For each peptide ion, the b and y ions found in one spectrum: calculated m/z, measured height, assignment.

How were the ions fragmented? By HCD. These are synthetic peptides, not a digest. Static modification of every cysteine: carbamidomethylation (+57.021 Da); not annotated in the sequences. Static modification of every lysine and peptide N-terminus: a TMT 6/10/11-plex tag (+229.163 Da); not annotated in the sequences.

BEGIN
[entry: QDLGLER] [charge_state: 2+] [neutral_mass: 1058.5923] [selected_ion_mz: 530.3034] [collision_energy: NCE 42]
175.1190:1000 [y1]
304.1616:60 [y2]
358.2288:170 [b1]
417.2456:20 [y3]
473.2557:600 [b2]
474.2671:160 [y4]
586.3398:100 [b3]
587.3511:520 [y5]
643.3613:450 [b4]
702.3781:70 [y6]
756.4453:130 [b5]
885.4879:80 [b6]
END

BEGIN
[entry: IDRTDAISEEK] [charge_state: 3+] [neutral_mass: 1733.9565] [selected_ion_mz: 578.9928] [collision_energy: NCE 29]
415.7321:1000 [b5^2+]
505.3183:167 [y2]
507.7927:167 [b7^2+]
721.3929:167 [y4]
905.5141:333 [y6]
END

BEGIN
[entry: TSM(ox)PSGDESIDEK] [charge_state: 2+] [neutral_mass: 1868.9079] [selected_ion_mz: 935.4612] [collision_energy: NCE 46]
331.2179:630 [b1]
376.2757:590 [y1]
418.2499:1000 [b2]
505.3183:890 [y2]
565.2853:50 [b3]
620.3453:290 [y3]
733.4293:120 [y4]
820.4614:110 [y5]
949.5040:90 [y6]
1064.5309:20 [y7]
1121.5524:50 [y8]
1208.5844:20 [y9]
1305.6372:40 [y10]
END

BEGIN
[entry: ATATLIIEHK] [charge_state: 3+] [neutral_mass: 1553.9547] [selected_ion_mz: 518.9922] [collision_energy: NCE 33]
257.1710:492 [y2^2+]
301.2073:16 [b1]
321.6923:180 [y3^2+]
376.2757:541 [y1]
378.2343:213 [y4^2+]
402.2550:16 [b2]
434.7763:66 [y5^2+]
473.2921:82 [b3]
491.3184:16 [y6^2+]
513.3347:853 [y2]
574.3398:410 [b4]
590.3504:66 [b9^2+]
642.3773:541 [y3]
687.4238:1000 [b5]
755.4613:344 [y4]
800.5079:606 [b6]
868.5453:49 [y5]
913.5920:98 [b7]
1042.6345:98 [b8]
END

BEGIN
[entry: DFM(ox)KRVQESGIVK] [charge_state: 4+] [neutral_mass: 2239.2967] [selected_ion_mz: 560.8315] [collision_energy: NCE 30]
345.1971:10 [b1]
376.2757:20 [y1]
475.3441:20 [y2]
503.6147:10 [b8^3+]
544.8293:1000 [y8^2+]
589.3272:10 [b11^3+]
END

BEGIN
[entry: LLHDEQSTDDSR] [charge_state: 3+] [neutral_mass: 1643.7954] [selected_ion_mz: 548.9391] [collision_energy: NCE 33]
175.1190:230 [y1]
262.1510:780 [y2]
297.2023:240 [b3^2+]
343.2543:200 [b1]
354.7157:1000 [b4^2+]
377.1779:160 [y3]
419.2370:470 [b5^2+]
456.3383:590 [b2]
483.2663:290 [b6^2+]
492.2049:60 [y4]
526.7823:70 [b7^2+]
593.2526:180 [y5]
593.3973:130 [b3]
680.2845:530 [y6]
692.3331:140 [b10^2+]
708.4242:60 [b4]
808.3431:180 [y7]
837.4668:70 [b5]
937.3857:150 [y8]
1052.4127:110 [y9]
END

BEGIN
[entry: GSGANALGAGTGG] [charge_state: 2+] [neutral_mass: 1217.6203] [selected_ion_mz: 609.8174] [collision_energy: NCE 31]
133.0608:90 [y2]
234.1084:160 [y3]
287.1917:10 [b1]
291.1299:80 [y4]
362.1670:40 [y5]
374.2237:20 [b2]
419.1885:120 [y6]
431.2452:30 [b3]
502.2823:70 [b4]
532.2725:20 [y7]
616.3252:360 [b5]
687.3623:1000 [b6]
800.4464:660 [b7]
857.4678:430 [b8]
928.5049:400 [b9]
985.5264:150 [b10]
END

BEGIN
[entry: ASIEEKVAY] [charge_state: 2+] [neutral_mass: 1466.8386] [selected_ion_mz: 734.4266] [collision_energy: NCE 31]
253.1183:10 [y2]
301.2073:330 [b1]
388.2393:260 [b2]
501.3234:200 [b3]
558.8369:710 [b6^2+]
608.3711:910 [b7^2+]
630.3660:350 [b4]
643.8896:1000 [b8^2+]
709.4446:250 [y4]
759.4086:310 [b5]
838.4872:200 [y5]
967.5298:210 [y6]
1080.6139:100 [y7]
1167.6459:270 [y8]
END

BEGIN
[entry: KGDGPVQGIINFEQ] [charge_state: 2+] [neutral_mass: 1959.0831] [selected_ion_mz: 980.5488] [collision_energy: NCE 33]
147.0764:140 [y1]
276.1190:90 [y2]
423.1874:80 [y3]
537.2303:50 [y4]
570.8425:230 [b7^2+]
587.4281:110 [b1]
599.3532:820 [b8^2+]
644.4496:30 [b2]
650.3144:40 [y5]
655.8953:1000 [b9^2+]
712.4373:570 [b10^2+]
759.4765:480 [b3]
769.4587:730 [b11^2+]
816.4980:50 [b4]
842.9930:220 [b12^2+]
907.5143:230 [b13^2+]
913.5507:10 [b5]
948.4785:10 [y8]
1012.6191:100 [b6]
1140.6777:90 [b7]
1197.6992:60 [b8]
1201.6212:20 [y11]
1310.7832:120 [b9]
1423.8673:70 [b10]
1537.9103:20 [b11]
END